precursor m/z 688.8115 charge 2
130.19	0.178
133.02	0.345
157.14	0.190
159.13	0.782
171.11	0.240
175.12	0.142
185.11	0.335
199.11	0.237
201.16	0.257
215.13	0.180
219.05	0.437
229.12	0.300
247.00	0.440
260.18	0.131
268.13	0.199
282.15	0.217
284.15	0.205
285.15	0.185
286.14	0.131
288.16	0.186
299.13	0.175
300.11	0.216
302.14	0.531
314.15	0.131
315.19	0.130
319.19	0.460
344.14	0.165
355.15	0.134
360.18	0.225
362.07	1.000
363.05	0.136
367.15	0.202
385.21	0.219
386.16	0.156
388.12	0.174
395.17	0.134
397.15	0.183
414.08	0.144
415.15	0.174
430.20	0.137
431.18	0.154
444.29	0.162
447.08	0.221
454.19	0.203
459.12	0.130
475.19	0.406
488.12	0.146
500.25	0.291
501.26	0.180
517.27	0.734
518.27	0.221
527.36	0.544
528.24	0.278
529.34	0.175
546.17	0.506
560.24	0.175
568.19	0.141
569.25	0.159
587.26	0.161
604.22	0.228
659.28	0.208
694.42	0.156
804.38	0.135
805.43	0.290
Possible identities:
* DMDLALNSPTWN (near certain, 99%)
Calculated mass: 1375.6078 Da
Error: +0.5 ppm
Matched intensity: 42%
Backbone bonds with an ion: 9 of 11
Residues the ladder does not order: D1-M2, P9-T10
Peak identities:
362.07	b3+
159.13	Imm-W
517.27	y4+
546.17	b5+
319.19	y2+
247.00	b2+
219.05	a2+
475.19	b4+
133.02	y1+
229.12	b2-H2O+
604.22	y5+
518.27	y4+ 13C
447.08	a4+
659.28	b6+
344.14	b3-H2O+
587.26	y5-NH3+
363.05	b3+ 13C

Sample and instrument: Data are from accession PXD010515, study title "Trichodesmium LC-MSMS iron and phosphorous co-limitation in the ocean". Taxon: Trichodesmium erythraeum IMS101. Trichodesmium erythraeum IMS101 was grown under replete, iron-limited, phosphorus-limited and Fe/P co-limited conditions. Cell lines had been selected under 380 or 750 ppm CO2 for about 7 years. The study compares label-free proteomes across nutrient and CO2 treatments with three biological replicates each. Experimental condition: strain: IMS101. Protease used: trypsin. Instrument of acquisition: Orbitrap Fusion. Fragment m/z values are accurate only to about 0.5.